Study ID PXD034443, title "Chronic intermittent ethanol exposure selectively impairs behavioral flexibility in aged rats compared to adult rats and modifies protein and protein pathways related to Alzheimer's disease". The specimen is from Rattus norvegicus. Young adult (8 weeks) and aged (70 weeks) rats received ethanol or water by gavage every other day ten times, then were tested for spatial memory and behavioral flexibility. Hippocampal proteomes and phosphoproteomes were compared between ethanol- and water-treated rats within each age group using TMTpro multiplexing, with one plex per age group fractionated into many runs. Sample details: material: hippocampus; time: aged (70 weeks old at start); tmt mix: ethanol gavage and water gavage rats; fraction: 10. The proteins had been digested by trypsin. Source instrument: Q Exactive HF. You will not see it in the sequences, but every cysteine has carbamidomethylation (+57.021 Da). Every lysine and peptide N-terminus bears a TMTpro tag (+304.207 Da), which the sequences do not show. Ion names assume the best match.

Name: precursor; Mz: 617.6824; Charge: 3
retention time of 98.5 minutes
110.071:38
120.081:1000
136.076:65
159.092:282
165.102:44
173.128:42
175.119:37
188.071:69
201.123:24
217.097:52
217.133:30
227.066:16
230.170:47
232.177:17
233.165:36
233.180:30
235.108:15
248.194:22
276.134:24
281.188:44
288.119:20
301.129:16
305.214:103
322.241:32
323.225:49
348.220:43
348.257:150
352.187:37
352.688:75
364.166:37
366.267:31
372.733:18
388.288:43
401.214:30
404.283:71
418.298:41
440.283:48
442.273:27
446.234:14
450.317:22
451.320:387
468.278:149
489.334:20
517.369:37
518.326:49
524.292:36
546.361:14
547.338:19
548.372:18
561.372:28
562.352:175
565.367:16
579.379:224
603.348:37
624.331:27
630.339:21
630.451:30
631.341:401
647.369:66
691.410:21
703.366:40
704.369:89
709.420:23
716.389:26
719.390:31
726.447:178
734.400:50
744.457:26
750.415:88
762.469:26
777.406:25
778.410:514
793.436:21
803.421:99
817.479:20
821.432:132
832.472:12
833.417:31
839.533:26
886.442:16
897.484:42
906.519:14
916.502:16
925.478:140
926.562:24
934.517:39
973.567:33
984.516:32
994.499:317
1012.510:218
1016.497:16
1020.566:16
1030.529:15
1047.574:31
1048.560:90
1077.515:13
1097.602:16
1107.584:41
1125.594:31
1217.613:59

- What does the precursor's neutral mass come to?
  From (m/z − 1.00728) × 3 we get 1850.025 Da.

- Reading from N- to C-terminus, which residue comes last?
  K, that is, lysine.

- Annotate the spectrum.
  - 451.32: y1
- 579.38: y2
- 726.45: y3
- 839.53: y4
- 926.56: y5
- 468.28: b1
- 631.34: b2
- 778.41: b3
- 925.48: b4
- 1012.51: b5
- 1125.59: b6
- 561.37: y2-H2O
- 562.35: y2-NH3
- 709.42: y3-NH3
- 994.50: b5-H2O
- 1107.58: b6-H2O
- 440.28: a1
- 603.35: a2
- 750.42: a3
- 897.48: a4
- 984.52: a5
- 1097.60: a6
- 173.13: int SL-CO
- 201.12: int SL
- 217.10: int FS-H2O
- 235.11: int FS
- 276.13: int FQ
- 120.08: immonium F
- 136.08: immonium Y
- 305.21: cleaved tag

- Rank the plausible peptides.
  YYFFSLFQK [99%]